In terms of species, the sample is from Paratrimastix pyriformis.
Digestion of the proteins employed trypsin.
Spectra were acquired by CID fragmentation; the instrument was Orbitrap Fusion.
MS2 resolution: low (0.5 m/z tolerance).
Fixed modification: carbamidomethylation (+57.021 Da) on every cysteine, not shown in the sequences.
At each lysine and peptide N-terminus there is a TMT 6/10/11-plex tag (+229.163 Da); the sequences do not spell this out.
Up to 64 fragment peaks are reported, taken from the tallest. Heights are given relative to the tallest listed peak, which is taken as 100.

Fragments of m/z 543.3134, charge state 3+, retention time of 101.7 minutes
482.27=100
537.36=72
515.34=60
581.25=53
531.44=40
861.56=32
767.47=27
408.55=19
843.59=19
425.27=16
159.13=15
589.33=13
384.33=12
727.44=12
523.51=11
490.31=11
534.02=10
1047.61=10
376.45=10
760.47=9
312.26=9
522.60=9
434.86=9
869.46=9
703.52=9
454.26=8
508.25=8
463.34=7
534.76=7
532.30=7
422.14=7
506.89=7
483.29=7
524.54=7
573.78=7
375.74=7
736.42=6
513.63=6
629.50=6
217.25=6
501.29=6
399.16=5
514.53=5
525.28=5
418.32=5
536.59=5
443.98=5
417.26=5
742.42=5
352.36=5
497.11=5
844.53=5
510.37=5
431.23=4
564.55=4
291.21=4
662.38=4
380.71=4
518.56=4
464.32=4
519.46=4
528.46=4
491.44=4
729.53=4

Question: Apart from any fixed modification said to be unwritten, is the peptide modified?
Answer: No modification to report.

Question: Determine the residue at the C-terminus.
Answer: R, arginine.

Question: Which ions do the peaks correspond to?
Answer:
ion	m/z
y4	482.27
p-18^3	537.36
b7-18^2	515.34
y5	581.25
b6	861.56
y6	767.47
b6-18	843.59
y3	425.27
immonium W	159.13
b3	589.33
y6^2	384.33
b11^2	727.44
b2	490.31
b7	1047.61
b5	760.47
y2	312.26
y7^2	434.86
b4	703.52
y8-18^2	454.26
y8^2	463.34
y4+i	483.29
b5-18	742.42
b6^2	431.23
y5^2	291.21
b2+i	491.44

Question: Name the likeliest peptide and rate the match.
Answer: IFVNGTWVGIHR
Match confidence: 99%